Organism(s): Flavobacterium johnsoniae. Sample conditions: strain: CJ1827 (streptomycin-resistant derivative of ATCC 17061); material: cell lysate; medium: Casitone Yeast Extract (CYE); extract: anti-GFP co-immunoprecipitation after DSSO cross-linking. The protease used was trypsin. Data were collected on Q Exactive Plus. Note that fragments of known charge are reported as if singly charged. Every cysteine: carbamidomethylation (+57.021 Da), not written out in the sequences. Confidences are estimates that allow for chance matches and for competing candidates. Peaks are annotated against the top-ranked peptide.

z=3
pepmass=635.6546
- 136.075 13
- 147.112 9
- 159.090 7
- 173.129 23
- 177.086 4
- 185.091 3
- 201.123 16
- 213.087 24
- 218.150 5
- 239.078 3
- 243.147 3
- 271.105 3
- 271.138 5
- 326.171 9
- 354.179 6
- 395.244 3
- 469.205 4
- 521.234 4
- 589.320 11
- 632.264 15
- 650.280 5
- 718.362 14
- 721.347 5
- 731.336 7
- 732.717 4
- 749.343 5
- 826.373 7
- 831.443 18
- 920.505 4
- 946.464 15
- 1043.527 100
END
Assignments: 136.075 -> Imm-Y | 147.112 -> y1 | 173.129 -> a2 | 185.091 -> PD-CO internal | 201.123 -> b2 | 213.087 -> PD internal | 218.150 -> y2 | 271.138 -> GGGV internal | 326.171 -> LPD internal | 589.320 -> y5 | 632.264 -> b7-H2O | 650.280 -> b7 | 718.362 -> y6 | 721.347 -> a8 | 731.336 -> b8-H2O | 749.343 -> b8 | 831.443 -> y7 | 946.464 -> y8 | 1043.527 -> y9
Sequence: TVYDGGGVLPDIELEEAK, probability 99%
Modifications: none | Elemental formula: C84H133N19O31 | Calculated monoisotopic mass: 1903.9415 Da | Precursor mass error: +0.3 ppm | Intensity explained: 85% | Cleavages seen: 10 of 17 | Protein: Carboxyl-terminal processing protease (SAMN05444388_108149, A0A1M5RHQ0) | Location: 376-393 | Protein's organism: Flavobacterium johnsoniae